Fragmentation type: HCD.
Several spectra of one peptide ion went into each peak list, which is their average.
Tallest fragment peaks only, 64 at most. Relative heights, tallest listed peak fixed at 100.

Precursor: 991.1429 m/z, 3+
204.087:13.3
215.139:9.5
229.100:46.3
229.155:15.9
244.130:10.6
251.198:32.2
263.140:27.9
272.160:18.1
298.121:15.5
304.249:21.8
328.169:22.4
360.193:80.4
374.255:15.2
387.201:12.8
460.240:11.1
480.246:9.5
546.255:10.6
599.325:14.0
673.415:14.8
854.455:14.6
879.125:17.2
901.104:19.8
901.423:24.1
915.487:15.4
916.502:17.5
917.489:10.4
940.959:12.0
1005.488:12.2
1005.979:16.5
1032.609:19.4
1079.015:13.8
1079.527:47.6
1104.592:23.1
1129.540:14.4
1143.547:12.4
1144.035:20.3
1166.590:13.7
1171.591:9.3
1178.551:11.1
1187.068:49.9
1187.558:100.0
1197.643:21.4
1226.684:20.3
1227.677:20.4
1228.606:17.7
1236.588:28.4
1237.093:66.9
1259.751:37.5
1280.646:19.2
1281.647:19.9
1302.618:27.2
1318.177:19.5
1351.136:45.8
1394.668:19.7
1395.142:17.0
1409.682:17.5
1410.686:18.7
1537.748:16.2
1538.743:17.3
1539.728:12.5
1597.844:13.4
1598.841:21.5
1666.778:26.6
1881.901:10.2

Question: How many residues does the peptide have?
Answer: 25 residues.

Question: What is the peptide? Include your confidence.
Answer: ALSPMVSEFETIEQENSYNEWLRAK
Match confidence: very high, 99%

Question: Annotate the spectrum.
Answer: 1187.558 y19++ iso1; 1237.093 y20++ iso1; 1187.068 y19++; 1236.588 y20++; 1666.778 y13; 328.169 internal PMV; 1144.035 y18++ iso1; 1281.647 y10 iso1; 1280.646 y10; 1410.686 y11 iso1; 272.160 b3; 1409.682 y11; 916.502 y7; 1538.743 y12 iso1; 1005.979 y16++ iso1; 1537.748 y12; 374.255 y3; 673.415 y5; 599.325 b6; 1079.015 y17++; 1166.590 y9; 1539.728 y12 iso2; 1143.547 y18++; 1005.488 y16++; 940.959 y15++; 1178.551 y19-NH3++